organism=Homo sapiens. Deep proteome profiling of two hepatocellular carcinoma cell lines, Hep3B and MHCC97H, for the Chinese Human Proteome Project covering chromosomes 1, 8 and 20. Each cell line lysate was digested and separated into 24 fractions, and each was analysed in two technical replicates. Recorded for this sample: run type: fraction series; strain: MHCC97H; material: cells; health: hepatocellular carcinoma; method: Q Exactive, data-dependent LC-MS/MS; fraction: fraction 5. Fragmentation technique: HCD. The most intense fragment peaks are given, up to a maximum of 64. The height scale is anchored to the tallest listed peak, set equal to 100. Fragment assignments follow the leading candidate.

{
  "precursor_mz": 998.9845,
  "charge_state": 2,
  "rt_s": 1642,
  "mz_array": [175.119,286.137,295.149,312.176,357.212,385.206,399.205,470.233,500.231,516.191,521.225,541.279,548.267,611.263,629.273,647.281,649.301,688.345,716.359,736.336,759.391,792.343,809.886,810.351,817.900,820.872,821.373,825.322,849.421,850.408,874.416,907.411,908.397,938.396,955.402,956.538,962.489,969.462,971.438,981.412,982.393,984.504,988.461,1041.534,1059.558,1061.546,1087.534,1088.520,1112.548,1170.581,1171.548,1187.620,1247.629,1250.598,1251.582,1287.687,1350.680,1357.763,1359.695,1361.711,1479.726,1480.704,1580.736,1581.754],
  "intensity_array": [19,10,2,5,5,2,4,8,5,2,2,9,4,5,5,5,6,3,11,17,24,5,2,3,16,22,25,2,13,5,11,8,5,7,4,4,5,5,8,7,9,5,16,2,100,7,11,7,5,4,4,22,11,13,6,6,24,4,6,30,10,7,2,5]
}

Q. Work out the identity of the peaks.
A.
- 175.119: y1 +R
- 312.176: y2 +H
- 399.205: y3 +S
- 649.301: y5 +SY
- 736.336: y6 +S
- 849.421: y7 +L
- 962.489: y8 +I
- 1059.558: y9 +P
- 1187.620: y10 +Q
- 1350.680: y11 +Y
- 1479.726: y12 +E
- 647.281: b6
- 810.351: b7 +Y
- 938.396: b8 +Q
- 295.149: y2-NH3
- 1041.534: y9-H2O
- 1170.581: y10-NH3
- 500.231: b5-H2O
- 629.273: b6-H2O
- 792.343: b7-H2O
- 1580.736: b14-H2O
- 1581.754: b14-NH3

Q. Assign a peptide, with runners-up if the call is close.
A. LSDTTEYQPILSSYSHR [firm, 99%]

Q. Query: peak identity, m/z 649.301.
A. That's y5 at m/z 649.301, in other words the last 5 residues (SYSHR), charge 1+.

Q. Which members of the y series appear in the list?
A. y1, y2, y3, y5, y6, y7, y8, y9, y10, y11 and y12.

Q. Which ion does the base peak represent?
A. Identity of m/z 1059.558: y9 - the last 9 residues (PILSSYSHR), charge 1+.

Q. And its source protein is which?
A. Regulation of nuclear pre-mRNA domain-containing protein 2 (RPRD2, Q5VT52), residues 863 to 879.